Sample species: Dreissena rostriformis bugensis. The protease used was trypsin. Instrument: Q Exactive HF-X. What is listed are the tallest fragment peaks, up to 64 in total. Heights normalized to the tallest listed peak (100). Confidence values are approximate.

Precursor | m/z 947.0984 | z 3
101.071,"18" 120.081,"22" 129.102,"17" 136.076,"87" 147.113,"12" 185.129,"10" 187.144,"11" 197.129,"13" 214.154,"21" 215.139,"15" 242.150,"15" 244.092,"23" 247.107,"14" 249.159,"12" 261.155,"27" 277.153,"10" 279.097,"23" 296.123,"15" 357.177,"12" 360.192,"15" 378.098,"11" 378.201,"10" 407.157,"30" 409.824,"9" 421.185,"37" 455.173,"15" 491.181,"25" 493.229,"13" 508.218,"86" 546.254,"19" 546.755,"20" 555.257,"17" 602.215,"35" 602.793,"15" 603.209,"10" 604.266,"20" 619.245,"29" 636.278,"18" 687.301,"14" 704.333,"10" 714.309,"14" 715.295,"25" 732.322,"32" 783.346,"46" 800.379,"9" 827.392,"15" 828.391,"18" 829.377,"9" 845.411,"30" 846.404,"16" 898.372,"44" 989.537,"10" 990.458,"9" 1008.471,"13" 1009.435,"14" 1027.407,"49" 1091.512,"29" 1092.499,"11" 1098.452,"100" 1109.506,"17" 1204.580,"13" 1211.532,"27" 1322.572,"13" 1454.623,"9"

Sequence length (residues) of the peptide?
The peptide is 23 residues long.

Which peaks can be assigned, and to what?
y1 +K: 147.11
y2 +N: 261.16
y7^2+: 421.19
y9 +QE: 1098.45
y10 +L: 1211.53
y12 +DQ: 1454.62
b2 +QI: 242.15
b3 +D: 357.18
b5 +DM[Oxidation]: 619.25
b6 +I: 732.32
b7 +L: 845.41
b8 +Y: 1008.47
b9 +T: 1109.51
y1-18: 129.10
y11-17: 1322.57
b4-17: 455.17
b5-17: 602.22
b6-18: 714.31
b6-17: 715.30
b7-18: 827.39
b7-17: 828.39
b8-18: 990.46
b9-18: 1091.51
b9-17: 1092.50
b10-18: 1204.58
a1: 101.07
a2: 214.15
a6: 704.33
internal-TL-28: 187.14
internal-TL-18: 197.13
internal-TL: 215.14
internal-DQ: 244.09
internal-LY-28: 249.16
internal-LY: 277.15
internal-YD: 279.10
internal-LYT-18: 360.19
internal-DDM[Oxidation]: 378.10
internal-LYT: 378.20
internal-YDQ: 407.16
internal-IDDM[Oxidation]: 491.18
internal-TLYD: 493.23
imm(F): 120.08
imm(Y): 136.08

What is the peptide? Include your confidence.
1) QIDDM[Oxidation]ILYTLYDQLQEDFQSCNK 0.99

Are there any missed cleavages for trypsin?
There are none.